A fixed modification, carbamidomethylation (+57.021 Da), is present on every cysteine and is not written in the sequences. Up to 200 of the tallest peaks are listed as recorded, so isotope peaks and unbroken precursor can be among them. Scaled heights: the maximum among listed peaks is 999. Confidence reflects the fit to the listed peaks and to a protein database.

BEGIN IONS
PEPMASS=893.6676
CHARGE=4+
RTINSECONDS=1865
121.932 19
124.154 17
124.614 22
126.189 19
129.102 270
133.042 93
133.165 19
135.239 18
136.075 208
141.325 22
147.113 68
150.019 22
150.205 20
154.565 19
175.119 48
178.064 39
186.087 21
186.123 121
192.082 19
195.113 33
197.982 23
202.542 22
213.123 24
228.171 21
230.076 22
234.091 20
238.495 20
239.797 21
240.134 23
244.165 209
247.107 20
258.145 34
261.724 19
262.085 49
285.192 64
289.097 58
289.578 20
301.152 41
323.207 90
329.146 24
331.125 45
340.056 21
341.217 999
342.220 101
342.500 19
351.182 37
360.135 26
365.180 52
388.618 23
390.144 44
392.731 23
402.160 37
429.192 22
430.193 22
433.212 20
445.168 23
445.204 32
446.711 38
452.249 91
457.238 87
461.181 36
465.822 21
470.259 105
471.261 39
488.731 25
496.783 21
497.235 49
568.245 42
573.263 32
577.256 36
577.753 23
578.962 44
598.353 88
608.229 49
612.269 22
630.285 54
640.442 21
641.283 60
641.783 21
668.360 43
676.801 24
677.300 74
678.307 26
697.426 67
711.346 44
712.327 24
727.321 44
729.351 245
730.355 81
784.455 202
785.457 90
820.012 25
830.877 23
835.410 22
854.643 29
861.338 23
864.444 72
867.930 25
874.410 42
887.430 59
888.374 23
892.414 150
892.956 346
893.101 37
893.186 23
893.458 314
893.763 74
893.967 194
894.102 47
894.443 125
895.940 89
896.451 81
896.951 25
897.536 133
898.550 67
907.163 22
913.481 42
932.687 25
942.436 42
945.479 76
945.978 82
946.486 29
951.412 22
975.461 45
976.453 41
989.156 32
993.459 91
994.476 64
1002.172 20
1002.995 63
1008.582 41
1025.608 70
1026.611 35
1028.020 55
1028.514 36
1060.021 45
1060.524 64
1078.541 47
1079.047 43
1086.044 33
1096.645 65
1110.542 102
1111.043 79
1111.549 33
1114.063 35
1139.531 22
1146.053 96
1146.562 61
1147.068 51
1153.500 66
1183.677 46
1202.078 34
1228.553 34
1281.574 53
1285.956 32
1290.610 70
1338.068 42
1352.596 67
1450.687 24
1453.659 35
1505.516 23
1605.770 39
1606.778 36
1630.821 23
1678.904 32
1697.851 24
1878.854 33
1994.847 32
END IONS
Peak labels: a_2 at 129.10; imm. C(cam) at 133.04; imm. Y at 136.08; y_1 at 147.11; internal GQ at 186.09; internal GK at 186.12; internal PP at 195.11; internal VK at 228.17; internal ND at 230.08; internal TC-28 at 234.09; internal KE-18 at 240.13; y_2 at 244.17; internal KE at 258.15; internal TC at 262.09; b_3 at 285.19; internal CQ at 289.10; b_7^2 at 301.15; y_3-18 at 323.21; internal NDV at 329.15; internal TND at 331.13; y_3 at 341.22; y_3 13C at 342.22; internal CQA at 360.14; b_8^2 at 365.18; internal TCQ at 390.14; y_7^2 at 392.73; internal ATND at 402.16; internal TNDV at 430.19; b_9^2 at 446.71; y_4-18 at 452.25; b_5 at 457.24; internal TCQA at 461.18; y_4 at 470.26; y_4 13C at 471.26; b_10-17^2 at 488.73; b_10^2 at 497.24; b_11-18^2 at 568.25; b_11^2 at 577.26; b_11^2 13C at 577.75; y_5 at 598.35; b_12^2 at 641.28; b_12^2 13C at 641.78; b_13^2 at 676.80; y_6 at 697.43; b_8-18 at 711.35; b_8-17 at 712.33; b_14^2 at 727.32; b_8 at 729.35; b_8 13C at 730.36; y_7 at 784.46; y_7 13C at 785.46; y_31^4 at 854.64; b_9-18 at 874.41; y_16-17^2 at 887.43; y_16^2 at 895.94; y_8 at 897.54; y_17-64^2 at 913.48; y_17^2 at 945.48; y_17^2 13C at 945.98; y_17^2 13C2 at 946.49; b_10-18 at 975.46; b_10 at 993.46; y_18-17^2 at 994.48; y_18^2 at 1003.00; y_9-17 at 1008.58; y_9 at 1025.61; y_9 13C at 1026.61; y_19-64^2 at 1028.02; y_19-64^2 13C at 1028.51; y_19^2 at 1060.02; y_19^2 13C at 1060.52; y_20-64^2 at 1078.54; y_20-64^2 13C at 1079.05; y_10 at 1096.65; y_20^2 at 1110.54; y_20^2 13C at 1111.04; y_20^2 13C2 at 1111.55; y_21-64^2 at 1114.06; y_21^2 at 1146.05; y_21^2 13C at 1146.56; y_21^2 13C2 at 1147.07; b_11 at 1153.50; y_11 at 1183.68; b_12 at 1281.57; b_25^2 at 1338.07; b_13 at 1352.60; b_14 at 1453.66; y_14 at 1605.77; y_14 13C at 1606.78
Assignment: VGKGDSGQYTCQATNDVGKDM(+15.99)CSAQLSVKEPPK
Confidence in the match: 0.99
Bonds covered: 26 of 32
From protein: Titin (TTN, Q8WZ42)
Protein positions: 7260-7292
Species: Homo sapiens
Residues the ladder does not order: V1-G2, G4-D5, S6-G7, G18-K19, D20-C22

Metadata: The sample was sourced from Homo sapiens. Conditions of this sample: clinical group: histologically normal; time: fetal; material: heart; extract: basic reversed-phase peptide fractionation; method: basic reversed-phase fractionation, LTQ Orbitrap Elite; fraction: 27. Digestion: trypsin. Fragmentation used: HCD.